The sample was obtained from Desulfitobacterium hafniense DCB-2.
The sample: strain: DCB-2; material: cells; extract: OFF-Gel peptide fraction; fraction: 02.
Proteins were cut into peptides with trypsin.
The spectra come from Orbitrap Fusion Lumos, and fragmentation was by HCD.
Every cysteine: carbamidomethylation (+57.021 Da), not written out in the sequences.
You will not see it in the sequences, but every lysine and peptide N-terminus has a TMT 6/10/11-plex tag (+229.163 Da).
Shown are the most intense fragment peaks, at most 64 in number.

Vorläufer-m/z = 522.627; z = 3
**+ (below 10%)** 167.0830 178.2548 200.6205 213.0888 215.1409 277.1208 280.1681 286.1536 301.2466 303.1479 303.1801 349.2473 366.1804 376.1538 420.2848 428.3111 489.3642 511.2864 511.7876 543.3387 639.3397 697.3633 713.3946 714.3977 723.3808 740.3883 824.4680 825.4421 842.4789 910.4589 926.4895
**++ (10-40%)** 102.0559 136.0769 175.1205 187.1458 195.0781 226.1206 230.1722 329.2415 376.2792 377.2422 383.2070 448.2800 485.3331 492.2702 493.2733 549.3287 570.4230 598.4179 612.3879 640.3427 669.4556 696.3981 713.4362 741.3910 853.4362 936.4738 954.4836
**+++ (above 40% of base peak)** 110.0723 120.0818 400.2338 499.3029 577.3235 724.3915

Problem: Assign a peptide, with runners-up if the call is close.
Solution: FAEFETLVPQR, 99%

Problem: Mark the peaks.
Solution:
400.2338: y3
577.3235: b3
499.3029: y4
724.3915: b4
120.0818: immonium F
853.4362: b5
175.1205: y1
936.4738: b6-H2O
448.2800: b2
383.2070: y3-NH3
230.1722: whole tag
713.4362: y6
612.3879: y5
377.2422: b1
954.4836: b6
549.3287: a3
226.1206: int PQ
102.0559: immonium E
696.3981: a4
187.1458: int TL-CO
200.6205: y3++
303.1801: y2
286.1536: y2-NH3
825.4421: a5
215.1409: int TL
926.4895: a6
420.2848: a2
824.4680: y7-H2O
349.2473: a1
842.4789: y7
277.1208: int EF

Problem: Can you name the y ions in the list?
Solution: y1, y2, y3, y4, y5, y6 and y7.

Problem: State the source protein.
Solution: UvrABC system protein B (uvrB, B8FYX8), residues 377 to 387.

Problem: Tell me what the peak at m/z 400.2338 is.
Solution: The signal at m/z 400.2338 is annotated y3: the last 3 residues (PQR), charge 1+.

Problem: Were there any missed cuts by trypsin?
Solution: No site was missed.